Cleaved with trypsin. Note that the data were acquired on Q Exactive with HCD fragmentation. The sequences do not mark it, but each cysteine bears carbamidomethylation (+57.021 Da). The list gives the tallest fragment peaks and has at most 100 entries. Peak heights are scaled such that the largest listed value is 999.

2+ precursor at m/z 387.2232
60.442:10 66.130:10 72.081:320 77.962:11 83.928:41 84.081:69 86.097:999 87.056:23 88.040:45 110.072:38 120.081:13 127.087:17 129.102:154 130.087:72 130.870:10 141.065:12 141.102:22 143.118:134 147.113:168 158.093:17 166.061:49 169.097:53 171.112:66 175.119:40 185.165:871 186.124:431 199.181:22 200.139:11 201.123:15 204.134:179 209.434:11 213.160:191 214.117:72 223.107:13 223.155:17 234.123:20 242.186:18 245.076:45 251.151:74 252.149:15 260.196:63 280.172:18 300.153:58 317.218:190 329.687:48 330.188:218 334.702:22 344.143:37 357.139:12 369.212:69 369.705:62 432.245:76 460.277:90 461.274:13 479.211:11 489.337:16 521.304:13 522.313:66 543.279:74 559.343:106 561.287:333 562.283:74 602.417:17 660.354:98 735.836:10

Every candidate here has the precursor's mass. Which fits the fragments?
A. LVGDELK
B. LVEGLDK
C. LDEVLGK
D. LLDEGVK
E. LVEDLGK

It is E, LVEDLGK. Tally of matched b and y ions: 5 for A, 5 for B, 4 for C, 3 for D and 7 for E.

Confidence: firm
Peak labels:
86.097  imm(L/I)
185.165  a2
186.124  y2-H2O
561.287  y5
72.081  imm(V)
213.160  b2
317.218  y3
204.134  y2
147.113  y1
129.102  y1-H2O
143.118  internal LG-CO
660.354  y6
432.245  y4
543.279  y5-H2O
130.087  y1-NH3
84.081  imm(K-NH3)
171.112  internal LG
245.076  internal ED
88.040  imm(D)
344.143  internal VED